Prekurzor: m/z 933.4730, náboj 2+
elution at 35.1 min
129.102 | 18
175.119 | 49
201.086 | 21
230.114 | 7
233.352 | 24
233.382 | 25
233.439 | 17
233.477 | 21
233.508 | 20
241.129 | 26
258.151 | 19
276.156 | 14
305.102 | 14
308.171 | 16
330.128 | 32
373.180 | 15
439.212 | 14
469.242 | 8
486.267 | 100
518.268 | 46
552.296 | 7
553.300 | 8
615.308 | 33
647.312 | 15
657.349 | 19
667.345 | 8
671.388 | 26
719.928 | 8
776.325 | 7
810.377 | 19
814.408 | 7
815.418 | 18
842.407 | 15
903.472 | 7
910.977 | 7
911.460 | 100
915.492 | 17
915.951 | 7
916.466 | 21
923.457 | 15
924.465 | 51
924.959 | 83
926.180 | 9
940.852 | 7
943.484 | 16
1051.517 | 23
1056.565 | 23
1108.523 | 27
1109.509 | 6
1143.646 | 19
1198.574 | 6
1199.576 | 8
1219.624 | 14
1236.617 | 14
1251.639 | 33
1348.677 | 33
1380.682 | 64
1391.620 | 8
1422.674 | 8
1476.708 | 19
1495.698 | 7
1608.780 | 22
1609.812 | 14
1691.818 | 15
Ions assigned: 175.12: y1 +R | 518.27: y4 +QSQ | 647.31: y5 +E | 810.38: y6 +Y | 923.46: y7 +L | 1051.52: y8 +Q | 1251.64: y10 +TV | 1380.68: y11 +E | 1495.70: y12 +D | 1608.78: y13 +L | 258.15: b2 +TR | 486.27: b4 +LD | 615.31: b5 +E | 815.42: b7 +TV | 943.48: b8 +Q | 1056.57: b9 +L | 1219.62: b10 +Y | 1348.68: b11 +E | 1691.82: b14 +QSQ | 373.18: y3-NH3 | 241.13: b2-NH3 | 469.24: b4-NH3 | 915.49: a8 | 924.47: precursor-H2O^2+ | 924.96: precursor-NH3^2+
Suggested sequence: TRLDETVQLYEQSQR 0.99
Calculated monoisotopic mass: 1864.9279 Da; Precursor mass error: +1.9 ppm; Matched intensity: 55%; Species: Psylliodes chrysocephalus; Residues the ladder does not order: T1-R2, T6-V7, Q12-Q14

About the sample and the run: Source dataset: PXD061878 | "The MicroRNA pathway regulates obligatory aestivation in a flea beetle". The sample analysed here came from Psylliodes chrysocephalus. Conditions of this sample: material: whole body, adult females (pool of 4). The peptides come from proteins digested with trypsin. The measurements used Q Exactive as the mass spectrometer and HCD for fragmentation.